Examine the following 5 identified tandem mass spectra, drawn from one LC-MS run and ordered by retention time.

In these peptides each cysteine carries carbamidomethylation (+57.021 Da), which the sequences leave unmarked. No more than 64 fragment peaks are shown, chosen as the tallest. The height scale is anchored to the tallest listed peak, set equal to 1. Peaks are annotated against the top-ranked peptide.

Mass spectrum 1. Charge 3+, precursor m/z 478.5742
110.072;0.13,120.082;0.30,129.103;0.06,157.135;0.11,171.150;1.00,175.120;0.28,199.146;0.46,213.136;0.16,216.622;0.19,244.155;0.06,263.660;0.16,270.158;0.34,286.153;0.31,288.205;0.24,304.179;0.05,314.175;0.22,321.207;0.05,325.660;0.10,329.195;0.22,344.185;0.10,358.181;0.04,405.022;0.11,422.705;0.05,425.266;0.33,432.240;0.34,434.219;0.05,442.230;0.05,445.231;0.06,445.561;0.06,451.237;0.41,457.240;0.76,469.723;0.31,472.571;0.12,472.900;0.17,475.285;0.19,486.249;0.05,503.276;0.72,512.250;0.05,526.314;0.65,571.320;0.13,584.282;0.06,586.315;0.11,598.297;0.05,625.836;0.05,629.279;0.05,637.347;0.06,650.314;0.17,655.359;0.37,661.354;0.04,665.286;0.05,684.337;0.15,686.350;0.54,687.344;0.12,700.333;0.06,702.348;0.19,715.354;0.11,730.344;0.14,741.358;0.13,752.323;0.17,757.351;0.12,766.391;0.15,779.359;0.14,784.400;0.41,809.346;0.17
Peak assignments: y1+ +R (175.120), y2+ +L (288.205), y3+ +H (425.266), y3++ (213.136), y4+ +T (526.314), y4++ (263.660), y5+ +E (655.359), y6+ +E (784.400), b2+ +RF (304.179), b3+ +Q (432.240), b3++ (216.622), b4+ +A (503.276), b5+ +M[+15.9949] (650.314), b5++ (325.660), b6+ +E (779.359), y5-H2O+ (637.347), y6-H2O+ (766.391), b4-NH3+ (486.249), b5-CH4SO+ (586.315), b6-CH4SO+ (715.354), precursor-CH4SO+++ (457.240), precursor-H2O+++ (472.571), precursor-NH3+++ (472.900), imm. H (110.072), imm. F (120.082)
Hits:
* RFQAM[+15.9949]EETHLR [very high]

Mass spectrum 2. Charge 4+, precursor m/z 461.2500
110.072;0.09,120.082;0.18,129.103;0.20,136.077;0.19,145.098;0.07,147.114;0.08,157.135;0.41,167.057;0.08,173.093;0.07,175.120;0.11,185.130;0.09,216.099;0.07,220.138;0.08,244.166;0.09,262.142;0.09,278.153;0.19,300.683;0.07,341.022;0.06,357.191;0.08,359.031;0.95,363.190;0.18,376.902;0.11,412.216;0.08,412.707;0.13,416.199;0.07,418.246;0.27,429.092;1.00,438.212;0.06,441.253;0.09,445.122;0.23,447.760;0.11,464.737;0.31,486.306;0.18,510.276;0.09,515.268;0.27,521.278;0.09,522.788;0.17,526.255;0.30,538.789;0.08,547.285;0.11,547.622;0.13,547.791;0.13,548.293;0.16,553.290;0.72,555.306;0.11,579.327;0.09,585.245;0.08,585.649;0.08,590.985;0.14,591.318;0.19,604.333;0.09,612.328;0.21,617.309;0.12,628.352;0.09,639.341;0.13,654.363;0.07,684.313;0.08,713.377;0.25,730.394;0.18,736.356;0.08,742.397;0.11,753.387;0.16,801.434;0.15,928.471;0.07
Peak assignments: y1+ +R (175.120), y4+ +GVS (418.246), y5+ +H (555.306), y5++ (278.153), y6+ +G (612.328), y7+ +T (713.377), y7++ (357.191), y9+ +SQ (928.471), y9++ (464.737), y10++ +L (521.278), y14+++ (510.276), y15+++ +E (553.290), y16+++ +L (590.985), b2+ +AL (185.130), b6+ (654.363), b7+ +F (801.434), y8-H2O++ (412.216), y8-NH3++ (412.707), a2+ (157.135), imm. H (110.072), imm. F (120.082), y16+++ 13C (591.318)
Hits:
* ALERPSFLSQTGHGVSR [very high]

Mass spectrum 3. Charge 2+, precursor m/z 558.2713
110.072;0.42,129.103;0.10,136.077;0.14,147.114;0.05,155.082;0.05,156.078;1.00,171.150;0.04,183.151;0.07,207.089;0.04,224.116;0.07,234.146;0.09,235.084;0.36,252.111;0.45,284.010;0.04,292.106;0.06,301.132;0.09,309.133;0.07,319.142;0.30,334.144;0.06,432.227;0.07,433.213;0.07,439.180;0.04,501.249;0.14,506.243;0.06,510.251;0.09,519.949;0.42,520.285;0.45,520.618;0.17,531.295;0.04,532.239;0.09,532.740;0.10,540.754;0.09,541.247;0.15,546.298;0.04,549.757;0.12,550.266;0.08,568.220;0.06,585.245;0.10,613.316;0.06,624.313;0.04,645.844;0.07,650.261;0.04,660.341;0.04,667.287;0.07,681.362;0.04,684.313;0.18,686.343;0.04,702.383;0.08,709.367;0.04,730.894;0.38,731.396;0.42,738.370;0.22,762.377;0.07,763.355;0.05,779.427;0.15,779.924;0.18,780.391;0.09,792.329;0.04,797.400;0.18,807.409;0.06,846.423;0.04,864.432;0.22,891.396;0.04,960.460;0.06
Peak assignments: y1+ +H (156.078), y2+ +Y (319.142), y3+ +L (432.227), y4+ +V (531.295), y5+ +E (660.341), y6+ +F (807.409), y7+ +G (864.432), y8++ +H (501.249), b2+ +NH (252.111), b3+ +G (309.133), b5+ +FE (585.245), b6+ +V (684.313), b7+ +L (797.400), b8+ +Y (960.460), y2-H2O+ (301.132), y7-H2O+ (846.423), b2-NH3+ (235.084), b3-NH3+ (292.106), b4-NH3+ (439.180), b5-NH3+ (568.220), b6-NH3+ (667.287), a2+ (224.116), precursor-NH3++ (549.757), internal-GFE (334.144), internal-GFEV (433.213), imm. H (110.072), imm. Y (136.077)
Hits:
* NHGFEVLYH [very high]

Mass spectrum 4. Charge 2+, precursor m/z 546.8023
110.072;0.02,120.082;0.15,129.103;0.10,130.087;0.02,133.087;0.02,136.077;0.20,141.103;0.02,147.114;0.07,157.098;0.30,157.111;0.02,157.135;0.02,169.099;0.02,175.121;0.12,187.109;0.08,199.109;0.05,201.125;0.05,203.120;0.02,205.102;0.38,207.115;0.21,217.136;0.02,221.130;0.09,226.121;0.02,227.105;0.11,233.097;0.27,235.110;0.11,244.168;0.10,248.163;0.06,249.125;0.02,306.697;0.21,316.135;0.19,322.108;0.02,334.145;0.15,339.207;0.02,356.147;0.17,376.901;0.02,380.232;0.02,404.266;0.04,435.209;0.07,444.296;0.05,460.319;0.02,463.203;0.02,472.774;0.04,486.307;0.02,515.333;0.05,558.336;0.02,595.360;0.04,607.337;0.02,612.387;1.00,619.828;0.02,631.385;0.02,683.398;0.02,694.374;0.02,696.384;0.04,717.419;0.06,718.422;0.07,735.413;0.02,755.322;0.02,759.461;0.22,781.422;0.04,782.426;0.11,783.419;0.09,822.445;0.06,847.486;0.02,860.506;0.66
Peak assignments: y1+ +R (175.121), y4+ +GIV (444.296), y5+ +A (515.333), y6+ +P (612.387), y6++ (306.697), y7+ +F (759.461), y7++ (380.232), y8+ +T (860.506), b2+ +TM (233.097), b3+ +T (334.145), y1-H2O+ (157.111), y6-NH3+ (595.360), b3-H2O+ (316.135), b4-H2O+ (463.203), a2+ (205.102), internal-PA-CO (141.103), internal-PA (169.099), internal-TF-CO (221.130), internal-PAG (226.121), internal-TF (249.125), internal-PAGI (339.207), imm. F (120.082)
Hits:
* TMTFPAGIVR [very high]

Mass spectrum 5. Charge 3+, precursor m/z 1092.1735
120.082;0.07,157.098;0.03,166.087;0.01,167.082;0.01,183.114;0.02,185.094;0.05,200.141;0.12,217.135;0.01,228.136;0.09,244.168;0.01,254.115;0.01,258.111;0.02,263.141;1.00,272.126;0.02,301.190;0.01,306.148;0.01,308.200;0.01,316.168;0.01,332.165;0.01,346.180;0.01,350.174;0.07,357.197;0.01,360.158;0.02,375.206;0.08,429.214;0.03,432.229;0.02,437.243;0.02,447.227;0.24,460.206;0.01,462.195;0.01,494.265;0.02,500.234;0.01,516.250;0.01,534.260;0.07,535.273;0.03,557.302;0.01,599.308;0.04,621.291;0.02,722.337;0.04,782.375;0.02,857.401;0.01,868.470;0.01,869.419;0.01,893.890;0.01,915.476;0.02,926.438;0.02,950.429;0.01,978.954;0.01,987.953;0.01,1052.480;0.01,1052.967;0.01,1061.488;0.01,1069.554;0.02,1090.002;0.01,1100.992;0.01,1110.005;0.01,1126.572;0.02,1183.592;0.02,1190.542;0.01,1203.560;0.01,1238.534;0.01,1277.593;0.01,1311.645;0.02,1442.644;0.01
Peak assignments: y1+ +F (166.087), y2+ +P (263.141), y3+ +S (350.174), y4+ +P (447.227), y5+ +S (534.260), y6+ +S (621.291), y7+ +T (722.337), y8+ +F (869.419), y9+ +G (926.438), b2+ +NL (228.136), b3+ +F (375.206), b4+ +G (432.229), b8+ (868.470), b18++ (987.953), b23++ (1203.560), y3-H2O+ (332.165), y4-H2O+ (429.214), y5-H2O+ (516.250), b3-H2O+ (357.197), b17-H2O++ (950.429), b18-H2O++ (978.954), b21-NH3++ (1110.005), a2+ (200.141), internal-SP-CO (157.098), internal-SP-H2O (167.082), internal-SP (185.094), internal-SSP-H2O (254.115), internal-SSP (272.126), internal-SAF (306.148), internal-PPL (308.200), internal-PPLE (437.243), imm. F (120.082)
Hits:
* NLFGPPLESAFDHEDFTGSSSLGFTSSPSPF [high]

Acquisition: The sample was taken from Homo sapiens. Precursor fragmentation: HCD.